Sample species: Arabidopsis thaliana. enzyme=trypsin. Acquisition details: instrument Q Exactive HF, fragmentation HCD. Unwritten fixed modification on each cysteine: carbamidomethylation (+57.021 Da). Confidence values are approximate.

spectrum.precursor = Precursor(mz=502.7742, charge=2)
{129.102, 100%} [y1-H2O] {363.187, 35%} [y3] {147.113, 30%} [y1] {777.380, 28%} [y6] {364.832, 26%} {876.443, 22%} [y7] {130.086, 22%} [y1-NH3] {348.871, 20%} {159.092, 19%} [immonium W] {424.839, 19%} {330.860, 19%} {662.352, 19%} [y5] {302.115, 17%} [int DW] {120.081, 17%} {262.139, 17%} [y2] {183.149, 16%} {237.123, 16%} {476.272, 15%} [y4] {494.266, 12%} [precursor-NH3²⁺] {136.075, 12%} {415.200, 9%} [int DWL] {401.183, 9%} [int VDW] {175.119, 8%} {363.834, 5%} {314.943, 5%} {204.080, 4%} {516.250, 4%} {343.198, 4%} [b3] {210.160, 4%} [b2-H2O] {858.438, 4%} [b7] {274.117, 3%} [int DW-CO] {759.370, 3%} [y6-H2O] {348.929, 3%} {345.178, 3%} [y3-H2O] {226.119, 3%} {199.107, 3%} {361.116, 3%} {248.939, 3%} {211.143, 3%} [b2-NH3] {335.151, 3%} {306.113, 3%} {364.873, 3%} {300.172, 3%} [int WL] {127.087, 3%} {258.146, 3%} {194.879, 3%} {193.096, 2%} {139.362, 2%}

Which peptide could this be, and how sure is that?
KVDWLTDK
Confidence in the match: very high
Other possibilities: none found